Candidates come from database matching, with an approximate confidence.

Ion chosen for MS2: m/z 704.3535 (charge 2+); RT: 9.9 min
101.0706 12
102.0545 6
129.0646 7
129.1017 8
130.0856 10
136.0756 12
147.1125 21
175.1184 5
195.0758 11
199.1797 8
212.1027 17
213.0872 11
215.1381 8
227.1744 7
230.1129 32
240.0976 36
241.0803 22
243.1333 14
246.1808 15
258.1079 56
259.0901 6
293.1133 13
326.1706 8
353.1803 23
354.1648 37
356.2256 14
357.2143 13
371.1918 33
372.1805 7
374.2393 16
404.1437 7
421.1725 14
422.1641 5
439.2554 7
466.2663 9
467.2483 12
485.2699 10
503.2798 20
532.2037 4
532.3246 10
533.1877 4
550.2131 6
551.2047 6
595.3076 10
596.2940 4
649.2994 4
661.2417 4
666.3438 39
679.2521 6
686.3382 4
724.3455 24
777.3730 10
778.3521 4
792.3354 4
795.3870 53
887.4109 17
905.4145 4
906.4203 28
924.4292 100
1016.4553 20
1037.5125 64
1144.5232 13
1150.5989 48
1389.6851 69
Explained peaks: a1+ 101.0706, immonium E 102.0545, y1-H2O+ 129.1017, y1-NH3+ 130.0856, immonium Y 136.0756, y1+ 147.1125, int LL-CO 199.1797, int EL-CO 215.1381, int LL 227.1744, a2+ 230.1129, b2-H2O+ 240.0976, b2-NH3+ 241.0803, int EL 243.1333, y2+ 246.1808, b2+ 258.1079, int EE 259.0901, int EY 293.1133, b3-H2O+ 353.1803, b3-NH3+ 354.1648, y3-H2O+ 356.2256, y3-NH3+ 357.2143, b3+ 371.1918, y3+ 374.2393, int YEQ 421.1725, b4-H2O+ 466.2663, b4-NH3+ 467.2483, y4-H2O+ 485.2699, y4+ 503.2798, int EYEQ 550.2131, b5-H2O+ 595.3076, b5-NH3+ 596.2940, y5+ 666.3438, b6-H2O+ 724.3455, y6-H2O+ 777.3730, y6+ 795.3870, b7-H2O+ 887.4109, y7-H2O+ 906.4203, y7+ 924.4292, b8-H2O+ 1016.4553, y8+ 1037.5125, b9-H2O+ 1144.5232, y9+ 1150.5989
Peptide: QELLEEYEQVK
Confidence: 99%
Error: -0.3 ppm | Matched intensity: 82% | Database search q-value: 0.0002 | Order not shown by the fragments: Q1-E2

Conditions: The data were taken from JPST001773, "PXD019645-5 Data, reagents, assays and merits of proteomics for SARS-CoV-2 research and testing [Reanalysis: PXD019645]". The protease here was trypsin. Instrument for these spectra: Orbitrap Fusion Lumos.